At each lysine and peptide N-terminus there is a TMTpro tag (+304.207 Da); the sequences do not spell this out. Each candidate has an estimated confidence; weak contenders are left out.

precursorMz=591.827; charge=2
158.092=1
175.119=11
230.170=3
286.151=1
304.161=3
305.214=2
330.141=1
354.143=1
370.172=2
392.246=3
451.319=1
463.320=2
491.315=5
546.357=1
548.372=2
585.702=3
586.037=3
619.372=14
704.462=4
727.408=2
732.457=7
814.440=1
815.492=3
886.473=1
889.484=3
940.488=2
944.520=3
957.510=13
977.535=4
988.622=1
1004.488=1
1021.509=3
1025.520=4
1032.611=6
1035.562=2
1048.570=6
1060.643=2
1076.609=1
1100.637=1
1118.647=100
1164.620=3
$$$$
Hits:
* SVQLM[+15.9949]ER (99%)
Mods: oxidation on M5 | Calculated monoisotopic mass: 1181.6399 Da | Matched intensity: 24% | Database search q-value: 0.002 | Organism: Mus musculus | Observed mass: 1181.639 Da | Residues the ladder does not order: none
Peak annotations:
158.092 y1-NH3
175.119 y1
286.151 y2-H2O
304.161 y2
305.214 intact tag
392.246 b1
463.320 a2
491.315 b2
619.372 b3
704.462 a4
727.408 y6-CH4SO
732.457 b4
815.492 b5-CH4SO

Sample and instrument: Sample origin: Mus musculus. Experimental condition: strain: C57BL/6J; genotype: wild type; mixed in run: ages 6, 15, 24 and 30 months. The proteins underwent trypsin digestion. Instrument used: Orbitrap Fusion Lumos.